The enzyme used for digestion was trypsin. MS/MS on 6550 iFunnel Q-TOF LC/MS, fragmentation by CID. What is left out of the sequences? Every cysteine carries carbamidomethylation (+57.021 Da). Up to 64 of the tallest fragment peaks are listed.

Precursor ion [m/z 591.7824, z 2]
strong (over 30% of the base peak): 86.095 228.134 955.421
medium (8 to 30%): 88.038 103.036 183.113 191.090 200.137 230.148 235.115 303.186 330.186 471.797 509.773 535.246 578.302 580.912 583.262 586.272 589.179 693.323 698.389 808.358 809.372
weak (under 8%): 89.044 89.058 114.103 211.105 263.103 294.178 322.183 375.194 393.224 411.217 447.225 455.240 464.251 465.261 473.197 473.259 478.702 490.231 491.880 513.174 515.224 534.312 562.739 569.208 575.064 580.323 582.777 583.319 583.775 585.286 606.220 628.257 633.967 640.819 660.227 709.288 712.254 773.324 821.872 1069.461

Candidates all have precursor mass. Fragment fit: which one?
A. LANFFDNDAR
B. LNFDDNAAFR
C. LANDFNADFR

B: LNFDDNAAFR. b and y ions with a match: 2 for A, 10 for B and 3 for C.

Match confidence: 0.99
Peak labels: 86.095 L/I immonium, 88.038 D immonium, 200.137 a2, 211.105 b2-NH3, 228.134 b2, 263.103 int(FD), 322.183 y2, 393.224 y3, 473.197 b4-NH3, 490.231 b4, 535.246 y9++, 578.302 y5, 582.777 parent-H2O++, 583.262 parent-NH3++, 693.323 y6, 773.324 b7-NH3, 808.358 y7, 955.421 y8, 1069.461 y9